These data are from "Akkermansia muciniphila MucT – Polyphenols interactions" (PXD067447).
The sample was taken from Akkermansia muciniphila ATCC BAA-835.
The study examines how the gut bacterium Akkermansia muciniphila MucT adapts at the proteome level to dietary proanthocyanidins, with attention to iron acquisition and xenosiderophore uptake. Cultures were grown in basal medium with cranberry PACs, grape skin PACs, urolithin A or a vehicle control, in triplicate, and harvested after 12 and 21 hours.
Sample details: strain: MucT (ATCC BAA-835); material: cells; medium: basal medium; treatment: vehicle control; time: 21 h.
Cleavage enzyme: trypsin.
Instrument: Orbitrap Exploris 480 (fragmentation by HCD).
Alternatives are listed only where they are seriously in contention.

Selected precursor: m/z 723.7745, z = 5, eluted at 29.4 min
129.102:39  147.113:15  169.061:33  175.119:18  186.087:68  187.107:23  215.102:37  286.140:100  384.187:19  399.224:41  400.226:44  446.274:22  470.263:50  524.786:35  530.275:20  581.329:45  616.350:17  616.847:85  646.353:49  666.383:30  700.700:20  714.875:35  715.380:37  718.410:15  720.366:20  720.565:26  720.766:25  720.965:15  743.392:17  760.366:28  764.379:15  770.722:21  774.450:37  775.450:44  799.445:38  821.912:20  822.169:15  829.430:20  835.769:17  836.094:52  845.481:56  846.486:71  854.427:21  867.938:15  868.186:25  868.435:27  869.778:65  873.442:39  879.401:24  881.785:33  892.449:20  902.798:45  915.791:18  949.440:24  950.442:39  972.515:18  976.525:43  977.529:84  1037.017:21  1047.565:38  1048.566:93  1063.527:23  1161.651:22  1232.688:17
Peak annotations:
m/z 147.113: y1 +K
m/z 799.445: y7
m/z 400.226: y7++
m/z 470.263: y13+++
m/z 700.700: y19+++
m/z 743.392: y20+++ +K
m/z 881.785: y24+++
m/z 530.275: b4
m/z 760.366: b6 +TE
m/z 873.442: b7 +L
m/z 972.515: b8 +V
m/z 829.430: b15++
m/z 854.427: b22+++
m/z 915.791: b24+++ +LA
m/z 129.102: y1-H2O
m/z 720.366: p-NH3^5
m/z 720.565: p-NH3^5 isotope
m/z 720.766: p-NH3^5 2nd isotope
m/z 720.965: p-NH3^5 3rd isotope
Candidates:
1. FRPETELVSAEQKAAFDRMQPELAAPVRDGQK (prob. 0.90)
Mods: none | Formula: C157H252N46O50S | Mass error: +1.4 ppm | Matched intensity: 23% | Bond coverage: 12 of 31 | Precursor neutral mass: 3613.836 Da
Further peaks fit a co-eluting peptide: DVALAMAKAEGLTR, 2+, precursor 723.40. Ions: y1 175.119, b2 215.102, b3 286.140, b4 399.224, y4 446.274, y6 646.353, y7 774.450, y8 845.481, y9 976.525, y10 1047.565